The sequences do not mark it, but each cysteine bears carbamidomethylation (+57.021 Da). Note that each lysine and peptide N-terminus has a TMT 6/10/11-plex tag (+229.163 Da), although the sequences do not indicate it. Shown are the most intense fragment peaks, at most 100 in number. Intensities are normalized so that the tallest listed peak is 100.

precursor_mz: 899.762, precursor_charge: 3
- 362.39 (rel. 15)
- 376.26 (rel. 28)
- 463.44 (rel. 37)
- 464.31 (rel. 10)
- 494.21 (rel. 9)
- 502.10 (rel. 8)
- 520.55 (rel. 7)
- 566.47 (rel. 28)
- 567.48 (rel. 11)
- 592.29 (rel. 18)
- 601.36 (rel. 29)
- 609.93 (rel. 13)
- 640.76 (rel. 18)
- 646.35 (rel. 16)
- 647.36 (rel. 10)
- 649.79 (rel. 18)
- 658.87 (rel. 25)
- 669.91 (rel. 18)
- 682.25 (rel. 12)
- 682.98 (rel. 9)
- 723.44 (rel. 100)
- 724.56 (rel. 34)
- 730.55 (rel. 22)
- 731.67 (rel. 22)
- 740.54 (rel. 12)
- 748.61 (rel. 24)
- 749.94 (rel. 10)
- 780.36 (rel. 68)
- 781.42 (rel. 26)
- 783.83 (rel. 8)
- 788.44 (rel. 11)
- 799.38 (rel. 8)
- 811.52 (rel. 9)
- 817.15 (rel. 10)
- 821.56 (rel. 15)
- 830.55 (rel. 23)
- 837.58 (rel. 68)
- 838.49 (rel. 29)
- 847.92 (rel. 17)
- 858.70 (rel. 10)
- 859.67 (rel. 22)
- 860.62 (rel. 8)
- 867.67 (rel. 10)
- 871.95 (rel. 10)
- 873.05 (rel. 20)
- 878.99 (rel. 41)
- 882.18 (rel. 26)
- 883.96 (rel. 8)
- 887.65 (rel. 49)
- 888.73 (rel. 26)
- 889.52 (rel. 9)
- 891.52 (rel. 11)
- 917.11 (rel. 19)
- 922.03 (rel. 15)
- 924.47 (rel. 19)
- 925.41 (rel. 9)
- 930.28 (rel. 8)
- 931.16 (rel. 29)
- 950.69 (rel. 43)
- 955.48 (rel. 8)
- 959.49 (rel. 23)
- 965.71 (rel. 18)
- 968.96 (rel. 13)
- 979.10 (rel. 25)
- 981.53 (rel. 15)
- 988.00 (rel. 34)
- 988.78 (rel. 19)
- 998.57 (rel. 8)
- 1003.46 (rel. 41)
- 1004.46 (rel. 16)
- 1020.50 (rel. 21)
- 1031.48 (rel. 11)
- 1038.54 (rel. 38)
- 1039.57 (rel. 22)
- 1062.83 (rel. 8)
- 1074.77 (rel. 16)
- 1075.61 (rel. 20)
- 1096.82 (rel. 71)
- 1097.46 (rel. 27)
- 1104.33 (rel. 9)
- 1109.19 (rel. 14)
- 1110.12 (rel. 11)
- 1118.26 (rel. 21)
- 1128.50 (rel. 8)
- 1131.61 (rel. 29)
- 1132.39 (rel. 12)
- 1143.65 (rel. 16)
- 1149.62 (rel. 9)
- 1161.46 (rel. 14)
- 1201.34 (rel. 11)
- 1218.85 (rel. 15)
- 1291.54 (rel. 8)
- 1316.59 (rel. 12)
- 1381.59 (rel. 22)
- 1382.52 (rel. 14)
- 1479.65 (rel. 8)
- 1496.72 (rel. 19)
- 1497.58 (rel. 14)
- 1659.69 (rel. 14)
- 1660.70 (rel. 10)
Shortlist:
  SIDDQSQQSYDYGGSGGPYSK - 99%
PTMs: only the fixed ones; Formula: C110[13C]8H175N27[15N]2O43; Share of listed intensity explained: 57%; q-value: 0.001; Protein's organism: Homo sapiens; Termini: one end was not made by the enzyme; Stretches of unproven order: S1-Q5, S6-Q7, P18-Y19
Peak labels: 362.39 [y4²⁺]; 376.26 [y1]; 463.44 [y2]; 464.31 [y2 iso1]; 601.36 [y10²⁺]; 658.87 [y11²⁺]; 723.44 [y4]; 724.56 [y4 iso1]; 740.54 [y12²⁺]; 780.36 [y5]; 781.42 [y5 iso1]; 783.83 [y13²⁺]; 788.44 [b5]; 821.56 [b12-H2O²⁺]; 830.55 [b12²⁺]; 837.58 [y6]; 838.49 [y6 iso1]; 847.92 [y14²⁺]; 887.65 [b14²⁺]; 922.03 [b15-H2O²⁺]; 924.47 [y7]; 925.41 [y7 iso1]; 931.16 [b15²⁺]; 950.69 [b16-H2O²⁺]; 955.48 [y16²⁺]; 959.49 [b16²⁺]; 979.10 [b17-H2O²⁺]; 981.53 [y8]; 988.00 [b17²⁺]; 1003.46 [b7]; 1004.46 [b7 iso1]; 1020.50 [y9-H2O]; 1038.54 [y9]; 1039.57 [y9 iso1]; 1118.26 [b19²⁺]; 1131.61 [b8]; 1161.46 [b20²⁺]; 1316.59 [y11]; 1381.59 [b10]; 1382.52 [b10 iso1]; 1496.72 [b11]; 1497.58 [b11 iso1]; 1659.69 [b12]; 1660.70 [b12 iso1]

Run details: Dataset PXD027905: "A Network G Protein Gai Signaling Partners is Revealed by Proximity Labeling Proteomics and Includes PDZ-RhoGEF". Source organism: Homo sapiens. Protein cleavage by trypsin. Which instrument and fragmentation? Orbitrap Fusion and CID. Fragment masses are of low resolution, good to about 0.5 m/z.